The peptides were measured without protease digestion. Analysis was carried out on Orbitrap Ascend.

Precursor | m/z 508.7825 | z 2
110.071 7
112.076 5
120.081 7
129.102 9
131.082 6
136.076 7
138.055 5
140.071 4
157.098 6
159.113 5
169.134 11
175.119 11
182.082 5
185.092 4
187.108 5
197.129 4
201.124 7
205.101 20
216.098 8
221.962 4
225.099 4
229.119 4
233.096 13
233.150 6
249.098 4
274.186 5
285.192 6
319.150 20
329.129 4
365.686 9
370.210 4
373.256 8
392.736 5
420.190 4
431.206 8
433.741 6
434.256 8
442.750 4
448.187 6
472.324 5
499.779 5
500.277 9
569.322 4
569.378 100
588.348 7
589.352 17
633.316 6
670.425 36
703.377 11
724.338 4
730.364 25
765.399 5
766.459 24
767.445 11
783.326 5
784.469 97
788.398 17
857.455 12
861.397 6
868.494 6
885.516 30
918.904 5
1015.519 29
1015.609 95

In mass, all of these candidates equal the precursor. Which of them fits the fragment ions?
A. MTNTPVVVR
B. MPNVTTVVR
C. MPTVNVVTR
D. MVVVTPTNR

A. The matched b and y ions number 12 for A, 4 for B, 3 for C and 2 for D.

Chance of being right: 99%
Ions assigned: 169.134: internal-PV-CO | 175.119: y1 | 197.129: internal-PV | 205.101: a2 | 216.098: internal-TN | 233.096: b2 | 274.186: y2 | 285.192: y5++ | 329.129: b3-H2O | 373.256: y3 | 392.736: y7++ | 420.190: a4 | 434.256: y8-H2O++ | 448.187: b4 | 472.324: y4 | 499.779: prec-H2O++ | 569.378: y5 | 670.425: y6 | 766.459: y7-H2O | 767.445: y7-NH3 | 784.469: y7 | 868.494: y8-NH3 | 885.516: y8